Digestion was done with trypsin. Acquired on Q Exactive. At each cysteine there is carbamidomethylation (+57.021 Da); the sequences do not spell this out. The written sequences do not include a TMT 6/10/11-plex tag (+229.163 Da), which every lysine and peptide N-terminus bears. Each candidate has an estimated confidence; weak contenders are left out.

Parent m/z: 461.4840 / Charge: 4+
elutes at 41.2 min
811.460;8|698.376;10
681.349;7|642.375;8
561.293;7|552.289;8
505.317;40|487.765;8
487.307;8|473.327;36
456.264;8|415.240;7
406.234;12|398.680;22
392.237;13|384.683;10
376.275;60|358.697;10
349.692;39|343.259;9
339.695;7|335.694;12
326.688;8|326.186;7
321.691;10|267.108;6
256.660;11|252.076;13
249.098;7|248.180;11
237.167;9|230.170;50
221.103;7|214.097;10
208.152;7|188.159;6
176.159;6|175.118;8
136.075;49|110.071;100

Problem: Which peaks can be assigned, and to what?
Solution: 110.07 immonium H; 136.08 immonium Y; 230.17 intact tag; 249.10 EH-H2O internal; 256.66 b_3-H3PO4(2+); 267.11 EH internal; 321.69 y_3(2+); 349.69 b_5-H3PO4(2+); 376.28 y_1; 398.68 b_5(2+); 406.23 b_6-H3PO4(2+); 487.31 y_2-H2O; 487.77 b_7-H3PO4(2+); 505.32 y_2; 552.29 b_8-H3PO4(2+); 642.38 y_3; 698.38 b_5-H3PO4; 811.46 b_6-H3PO4

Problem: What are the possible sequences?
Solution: RGS[Phospho]GELYEHEK
ID confidence: almost certain

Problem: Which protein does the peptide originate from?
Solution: Phosphatidylinositol 4,5-bisphosphate 3-kinase catalytic subunit delta isoform (PIK3CD, O00329), residues 518 to 528.